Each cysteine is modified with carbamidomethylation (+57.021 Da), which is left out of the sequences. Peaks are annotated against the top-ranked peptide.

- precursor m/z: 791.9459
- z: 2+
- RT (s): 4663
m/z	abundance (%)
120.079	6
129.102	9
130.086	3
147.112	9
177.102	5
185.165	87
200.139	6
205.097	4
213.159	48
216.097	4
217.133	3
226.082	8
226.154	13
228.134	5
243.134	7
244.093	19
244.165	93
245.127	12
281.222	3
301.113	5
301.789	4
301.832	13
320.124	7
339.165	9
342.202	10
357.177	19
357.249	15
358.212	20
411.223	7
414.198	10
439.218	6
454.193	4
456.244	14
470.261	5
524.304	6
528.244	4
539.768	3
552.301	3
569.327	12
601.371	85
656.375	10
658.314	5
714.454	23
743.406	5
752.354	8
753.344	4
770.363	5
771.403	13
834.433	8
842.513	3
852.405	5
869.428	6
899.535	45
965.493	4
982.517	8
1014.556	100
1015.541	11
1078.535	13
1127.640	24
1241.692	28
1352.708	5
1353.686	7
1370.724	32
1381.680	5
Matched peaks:
imm F	120.079
y1-H2O	129.102
y1-NH3	130.086
y1	147.112
a2	185.165
int. NL-CO	200.139
b2	213.159
int. EN-CO	216.097
int. PF-CO	217.133
int. EN-H2O	226.082
y2-H2O	226.154
int. NL	228.134
int. IE	243.134
int. EN	244.093
y2	244.165
int. PF	245.127
int. DGQ	301.113
int. IEN-H2O	339.165
b3	342.202
int. IEN	357.177
y3	357.249
int. LPF	358.212
int. LDGQ	414.198
b4-NH3	439.218
b4	456.244
int. IENL	470.261
b5-NH3	552.301
b5	569.327
y5	601.371
y6	714.454
y7	842.513
b8-NH3	852.405
b8	869.428
y8	899.535
b9-NH3	965.493
b9	982.517
y9	1014.556
y10	1127.640
y11	1241.692
y12-H2O	1352.708
y12-NH3	1353.686
y12	1370.724
Suggested sequence: VIENLDGQLPFLPK (confidence 0.99)
Formula: C74H119N17O21
Error: +0.4 ppm
Cleavages seen: 11 of 13
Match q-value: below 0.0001
Measured neutral mass: 1581.877 Da
Order not shown by the fragments: V1-I2, P10-F11

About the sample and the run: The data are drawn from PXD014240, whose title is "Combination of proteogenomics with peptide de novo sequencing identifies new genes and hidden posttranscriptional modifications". Sample source (organism): Sordaria macrospora. Recorded for this sample: strain: R19027 (wild type); genotype: wild type; genome: PRJNA391581; material: mycelium; time: 7 days; medium: BMM liquid medium; method: trypsin digestion, pH 8. The proteins underwent trypsin digestion.